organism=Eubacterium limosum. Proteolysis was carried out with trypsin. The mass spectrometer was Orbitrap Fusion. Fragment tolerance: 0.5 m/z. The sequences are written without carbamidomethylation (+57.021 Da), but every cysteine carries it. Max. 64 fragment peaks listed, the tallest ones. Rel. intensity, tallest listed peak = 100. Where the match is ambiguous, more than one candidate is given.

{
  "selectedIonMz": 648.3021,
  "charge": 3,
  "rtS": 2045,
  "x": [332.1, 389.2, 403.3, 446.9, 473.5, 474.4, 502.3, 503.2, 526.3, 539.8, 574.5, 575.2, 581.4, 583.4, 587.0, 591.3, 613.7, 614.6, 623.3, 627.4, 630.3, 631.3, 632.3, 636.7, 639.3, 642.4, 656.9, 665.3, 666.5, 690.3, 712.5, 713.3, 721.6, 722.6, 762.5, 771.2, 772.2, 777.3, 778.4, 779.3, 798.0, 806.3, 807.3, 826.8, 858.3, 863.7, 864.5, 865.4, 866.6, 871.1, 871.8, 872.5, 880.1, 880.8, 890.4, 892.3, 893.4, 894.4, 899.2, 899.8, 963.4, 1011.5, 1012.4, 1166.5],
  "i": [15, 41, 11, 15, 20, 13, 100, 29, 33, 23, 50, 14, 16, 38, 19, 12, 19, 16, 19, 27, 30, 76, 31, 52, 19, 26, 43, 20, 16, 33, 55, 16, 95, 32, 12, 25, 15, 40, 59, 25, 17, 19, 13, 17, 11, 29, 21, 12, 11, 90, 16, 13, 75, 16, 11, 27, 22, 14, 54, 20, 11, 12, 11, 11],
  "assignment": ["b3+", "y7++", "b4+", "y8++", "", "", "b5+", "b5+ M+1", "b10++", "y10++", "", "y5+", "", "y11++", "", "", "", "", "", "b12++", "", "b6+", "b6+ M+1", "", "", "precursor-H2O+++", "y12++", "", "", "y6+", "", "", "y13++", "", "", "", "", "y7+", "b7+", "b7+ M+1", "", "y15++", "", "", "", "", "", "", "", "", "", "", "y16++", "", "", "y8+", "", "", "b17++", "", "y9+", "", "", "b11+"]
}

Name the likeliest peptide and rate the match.
ALFAVEFSDADSDDEIAK
Confidence in the match: near certain
Close rivals: none close